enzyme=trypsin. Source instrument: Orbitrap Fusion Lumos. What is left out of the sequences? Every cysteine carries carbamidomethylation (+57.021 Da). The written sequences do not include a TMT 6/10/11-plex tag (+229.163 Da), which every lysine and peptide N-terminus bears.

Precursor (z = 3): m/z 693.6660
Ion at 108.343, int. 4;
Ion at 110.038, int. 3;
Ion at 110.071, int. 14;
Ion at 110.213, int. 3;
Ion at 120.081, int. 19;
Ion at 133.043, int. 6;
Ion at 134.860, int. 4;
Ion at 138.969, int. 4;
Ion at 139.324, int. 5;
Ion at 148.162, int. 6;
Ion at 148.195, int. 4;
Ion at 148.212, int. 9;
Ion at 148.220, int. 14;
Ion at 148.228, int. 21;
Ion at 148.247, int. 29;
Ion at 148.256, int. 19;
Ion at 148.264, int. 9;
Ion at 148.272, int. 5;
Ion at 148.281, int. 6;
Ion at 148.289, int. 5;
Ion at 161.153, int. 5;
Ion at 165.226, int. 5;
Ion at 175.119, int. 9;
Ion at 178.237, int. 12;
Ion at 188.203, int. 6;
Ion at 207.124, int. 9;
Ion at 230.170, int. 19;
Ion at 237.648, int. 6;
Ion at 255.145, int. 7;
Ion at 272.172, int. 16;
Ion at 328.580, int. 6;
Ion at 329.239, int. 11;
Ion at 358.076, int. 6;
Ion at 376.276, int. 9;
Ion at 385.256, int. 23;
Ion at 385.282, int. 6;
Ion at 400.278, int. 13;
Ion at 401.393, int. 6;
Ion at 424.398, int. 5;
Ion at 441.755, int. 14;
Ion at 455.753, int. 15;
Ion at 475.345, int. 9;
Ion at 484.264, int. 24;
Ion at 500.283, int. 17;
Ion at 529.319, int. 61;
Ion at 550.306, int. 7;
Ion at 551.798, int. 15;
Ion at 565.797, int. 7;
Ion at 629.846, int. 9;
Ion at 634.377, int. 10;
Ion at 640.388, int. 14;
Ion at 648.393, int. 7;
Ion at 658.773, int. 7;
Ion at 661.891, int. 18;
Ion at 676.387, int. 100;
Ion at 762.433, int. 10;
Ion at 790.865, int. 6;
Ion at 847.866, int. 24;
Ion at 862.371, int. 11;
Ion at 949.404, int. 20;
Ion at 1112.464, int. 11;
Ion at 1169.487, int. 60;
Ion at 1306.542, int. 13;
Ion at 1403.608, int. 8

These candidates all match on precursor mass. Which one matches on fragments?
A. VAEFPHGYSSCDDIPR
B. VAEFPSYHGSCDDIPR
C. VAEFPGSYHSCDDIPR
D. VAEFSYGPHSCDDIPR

A; VAEFPHGYSSCDDIPR. Matched b and y ions: 18 for A, 12 for B, 12 for C and 11 for D.

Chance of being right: 0.99
Matched peaks: 110.07 is imm(H), 120.08 is imm(F), 133.04 is imm(C(cam)), 175.12 is y1, 230.17 is whole tag, 255.15 is y2-NH3, 272.17 is y2, 329.24 is b1, 385.26 is y3, 400.28 is b2, 455.75 is b6 2+, 484.26 is b7 2+, 500.28 is y4, 529.32 is b3, 565.80 is b8 2+, 648.39 is a4, 676.39 is b4, 847.87 is b13 2+, 862.37 is y7, 949.40 is y8, 1112.46 is y9, 1169.49 is y10, 1306.54 is y11, 1403.61 is y12